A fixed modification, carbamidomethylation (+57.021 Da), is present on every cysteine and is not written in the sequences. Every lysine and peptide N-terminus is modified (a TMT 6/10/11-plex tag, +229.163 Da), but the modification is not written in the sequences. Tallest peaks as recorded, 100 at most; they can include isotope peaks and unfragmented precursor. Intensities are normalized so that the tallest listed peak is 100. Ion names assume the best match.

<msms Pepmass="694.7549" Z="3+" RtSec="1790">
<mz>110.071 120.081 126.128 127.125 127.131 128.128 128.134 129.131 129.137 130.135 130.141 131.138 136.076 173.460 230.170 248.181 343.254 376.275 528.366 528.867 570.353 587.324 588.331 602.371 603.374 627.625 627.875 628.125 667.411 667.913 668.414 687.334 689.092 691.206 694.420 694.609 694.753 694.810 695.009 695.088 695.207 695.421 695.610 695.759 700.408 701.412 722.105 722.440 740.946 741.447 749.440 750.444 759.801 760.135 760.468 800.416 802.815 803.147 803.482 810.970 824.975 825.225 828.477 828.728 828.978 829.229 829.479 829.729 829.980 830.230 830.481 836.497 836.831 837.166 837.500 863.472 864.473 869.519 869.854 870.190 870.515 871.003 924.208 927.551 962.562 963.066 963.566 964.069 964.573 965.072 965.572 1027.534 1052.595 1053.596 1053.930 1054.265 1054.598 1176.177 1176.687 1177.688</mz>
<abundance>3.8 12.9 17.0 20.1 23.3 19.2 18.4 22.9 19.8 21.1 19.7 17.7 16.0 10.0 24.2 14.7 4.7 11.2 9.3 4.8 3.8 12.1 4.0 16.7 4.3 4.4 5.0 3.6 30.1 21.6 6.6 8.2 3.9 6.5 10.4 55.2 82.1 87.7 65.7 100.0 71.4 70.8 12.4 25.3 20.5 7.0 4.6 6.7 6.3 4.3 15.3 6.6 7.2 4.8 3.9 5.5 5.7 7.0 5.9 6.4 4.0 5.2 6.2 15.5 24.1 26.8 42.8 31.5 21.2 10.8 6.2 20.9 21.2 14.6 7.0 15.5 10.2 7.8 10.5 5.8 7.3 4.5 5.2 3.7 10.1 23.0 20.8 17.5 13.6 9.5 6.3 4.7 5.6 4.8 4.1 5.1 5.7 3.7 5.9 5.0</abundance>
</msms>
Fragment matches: imm(F) 120.081 | reporter 126.128 | reporter 127.125 | reporter 127.131 | reporter 128.128 | reporter 128.134 | reporter 129.131 | reporter 129.137 | reporter 130.135 | reporter 130.141 | reporter 131.138 | imm(Y) 136.076 | tag ion 230.170 | b1+ 343.254 | y1+ 376.275 | b5++ 528.366 | b5++ M+1 528.867 | y3+ 602.371 | y3+ M+1 603.374 | b7++ 667.411 | b7++ M+1 667.913 | b7++ M+2 668.414 | precursor+++ 694.753 | precursor+++ M+1 695.088 | precursor+++ M+2 695.421 | precursor+++ M+3 695.759 | b8++ 740.946 | b8++ M+1 741.447 | y4+ 749.440 | y4+ M+1 750.444 | y6+ 1027.534
Top hit: IIKLEYDFPEK
Estimated confidence: 0.99
Molecular formula: C91[13C]12H163N16[15N]3O25 | Theoretical neutral mass: 2081.2381 Da | Error: +2.3 ppm | Share of listed intensity explained: 42% | Cleavages seen: 5 of 10 | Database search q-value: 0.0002 | Order not fixed by the main ion series: I2-E5, Y6-D7, P9-E10

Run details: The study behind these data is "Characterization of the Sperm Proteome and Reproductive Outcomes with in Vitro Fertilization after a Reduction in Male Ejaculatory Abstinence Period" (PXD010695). Species sampled: Homo sapiens. The sample was digested using trypsin. Note that the data were acquired on Orbitrap Fusion with HCD fragmentation.